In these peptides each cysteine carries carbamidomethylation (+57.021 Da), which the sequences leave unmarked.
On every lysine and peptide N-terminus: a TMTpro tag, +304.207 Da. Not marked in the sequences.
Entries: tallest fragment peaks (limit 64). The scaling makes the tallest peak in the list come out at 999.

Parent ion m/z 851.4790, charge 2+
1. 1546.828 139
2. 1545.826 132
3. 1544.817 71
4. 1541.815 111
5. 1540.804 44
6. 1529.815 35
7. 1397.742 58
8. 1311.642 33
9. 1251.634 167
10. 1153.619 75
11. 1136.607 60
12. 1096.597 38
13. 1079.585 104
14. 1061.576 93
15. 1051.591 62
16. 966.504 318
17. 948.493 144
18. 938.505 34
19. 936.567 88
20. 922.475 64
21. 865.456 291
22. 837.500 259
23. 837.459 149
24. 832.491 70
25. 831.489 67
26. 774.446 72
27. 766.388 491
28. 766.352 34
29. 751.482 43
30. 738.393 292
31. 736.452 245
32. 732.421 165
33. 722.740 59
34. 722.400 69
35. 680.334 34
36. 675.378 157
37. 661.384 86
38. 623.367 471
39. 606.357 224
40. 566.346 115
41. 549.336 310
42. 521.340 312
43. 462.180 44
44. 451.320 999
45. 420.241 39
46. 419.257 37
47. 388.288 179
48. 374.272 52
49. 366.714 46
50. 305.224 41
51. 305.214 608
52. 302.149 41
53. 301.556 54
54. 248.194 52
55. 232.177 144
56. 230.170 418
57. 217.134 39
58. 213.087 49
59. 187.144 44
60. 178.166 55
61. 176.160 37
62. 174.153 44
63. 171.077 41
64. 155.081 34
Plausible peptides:
1. PFGCVTLGDK, 0.99
Cleavages seen: 8 of 9
Neutral mass: 1700.943 Da
Peak annotations:
- 451.320: y1
- 305.214: intact tag
- 766.388: b4
- 623.367: y3
- 966.504: b6
- 521.340: a2
- 549.336: b2
- 738.393: a4
- 865.456: b5
- 837.500: y5
- 736.452: y4
- 606.357: b3
- 1251.634: b9
- 837.459: a5
- 948.493: b6-H2O
- 566.346: y2
- 1079.585: b7
- 1061.576: b7-H2O
- 936.567: y6
- 1153.619: y8
- 1051.591: a7
- 1136.607: b8
- 374.272: a1
- 1096.597: y7
- 419.257: y5(2+)
- 938.505: a6

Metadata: Organism(s): Rattus norvegicus. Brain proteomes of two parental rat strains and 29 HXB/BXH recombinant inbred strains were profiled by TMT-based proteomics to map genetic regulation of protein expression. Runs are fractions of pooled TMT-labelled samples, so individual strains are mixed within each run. Conditions of this sample: material: whole brain. Digestion: trypsin. Instrument used: Orbitrap Fusion. Fragmentation used: HCD.